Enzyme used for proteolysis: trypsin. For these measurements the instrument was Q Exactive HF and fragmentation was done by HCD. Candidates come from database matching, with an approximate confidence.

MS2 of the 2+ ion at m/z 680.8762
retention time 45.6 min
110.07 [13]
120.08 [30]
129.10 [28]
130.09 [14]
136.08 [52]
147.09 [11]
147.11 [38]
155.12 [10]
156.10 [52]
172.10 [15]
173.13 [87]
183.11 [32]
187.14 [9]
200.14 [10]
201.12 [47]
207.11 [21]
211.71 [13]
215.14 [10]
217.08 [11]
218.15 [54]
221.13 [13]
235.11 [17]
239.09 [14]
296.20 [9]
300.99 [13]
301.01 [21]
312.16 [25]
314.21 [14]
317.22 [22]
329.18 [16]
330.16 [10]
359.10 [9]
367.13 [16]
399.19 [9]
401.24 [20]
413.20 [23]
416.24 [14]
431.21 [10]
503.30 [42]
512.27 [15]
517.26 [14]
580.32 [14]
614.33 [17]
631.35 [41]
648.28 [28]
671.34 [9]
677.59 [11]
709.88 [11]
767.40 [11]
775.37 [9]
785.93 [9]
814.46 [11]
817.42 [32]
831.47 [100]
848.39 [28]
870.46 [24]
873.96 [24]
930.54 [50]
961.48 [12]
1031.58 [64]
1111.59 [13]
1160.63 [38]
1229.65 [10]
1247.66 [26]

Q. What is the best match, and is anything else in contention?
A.
- LSETVK(lac)QWVAK (90%)

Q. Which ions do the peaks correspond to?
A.
- 147.11: y1
- 218.15: y2
- 317.22: y3
- 503.30: y4
- 631.35: y5
- 831.47: y6
- 416.24: y6++
- 930.54: y7
- 1031.58: y8
- 1160.63: y9
- 1247.66: y10
- 201.12: b2
- 330.16: b3
- 431.21: b4
- 129.10: y1-H2O
- 130.09: y1-NH3
- 200.14: y2-H2O
- 614.33: y5-NH3
- 1229.65: y10-H2O
- 183.11: b2-H2O
- 312.16: b3-H2O
- 413.20: b4-H2O
- 512.27: b5-H2O
- 173.13: a2
- 217.08: internal-SE
- 329.18: internal-K(lac)Q
- 401.24: internal-TVK(lac)

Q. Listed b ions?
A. b2, b3 and b4.

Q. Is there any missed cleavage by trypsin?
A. Zero missed sites.